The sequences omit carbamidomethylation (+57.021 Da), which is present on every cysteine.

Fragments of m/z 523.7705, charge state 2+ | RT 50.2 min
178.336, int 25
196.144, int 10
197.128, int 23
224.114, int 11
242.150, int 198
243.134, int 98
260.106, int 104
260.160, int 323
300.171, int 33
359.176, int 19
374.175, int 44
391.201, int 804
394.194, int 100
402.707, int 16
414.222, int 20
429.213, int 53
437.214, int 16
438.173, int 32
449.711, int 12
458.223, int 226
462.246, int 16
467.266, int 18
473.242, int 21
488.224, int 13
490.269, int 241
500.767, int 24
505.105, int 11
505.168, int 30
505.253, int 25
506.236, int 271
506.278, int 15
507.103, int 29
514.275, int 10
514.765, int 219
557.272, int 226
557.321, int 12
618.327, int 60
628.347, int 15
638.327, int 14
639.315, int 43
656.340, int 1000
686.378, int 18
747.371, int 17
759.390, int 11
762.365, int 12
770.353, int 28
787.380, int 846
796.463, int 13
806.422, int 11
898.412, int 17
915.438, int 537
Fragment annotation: 242.15: y2-H2O, 243.13: y2-NH3, 260.11: MQ internal, 260.16: y2, 300.17: b2, 359.18: QVM internal, 374.18: y3-NH3, 391.20: y3, 429.21: b3, 473.24: y4-NH3, 490.27: y4, 514.77: parent-H2O^2, 557.27: b4, 618.33: y5, 628.35: a5, 638.33: b5-H2O, 639.32: b5-NH3, 656.34: b5, 747.37: y6, 759.39: a6, 770.35: b6-NH3, 787.38: b6, 898.41: b7-NH3, 915.44: b7
Match: LWEQVMQL (confident, 99%)
Modifications: none
Elemental formula: C48H75N11O13S
Calculated mass: 1045.5267 Da
Error: -0.2 ppm
Matched intensity: 83%
Bond coverage: 6 of 7
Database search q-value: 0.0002
Organism: Staphylococcus aureus

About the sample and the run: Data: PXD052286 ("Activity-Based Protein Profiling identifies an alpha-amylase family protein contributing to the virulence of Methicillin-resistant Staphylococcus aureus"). Material from Staphylococcus aureus was analysed. Live cells labelled with biotinylated probes (2 µM) or DMSO, lysed in RIPA, streptavidin enrichment, on-bead trypsin digestion, C18 cleanup; nanoLC C18 60 min gradient, Orbitrap Exploris 480 DDA Top20; Proteome Discoverer 2.5. Conditions of this sample: strain: USA300 JE2; material: cells; medium: tryptic soy agar with 100 mM MgCl2; time: 24 h growth; extract: streptavidin enrichment of probe-labelled proteins. Peptides were generated by digestion with trypsin. Fragmentation by CID.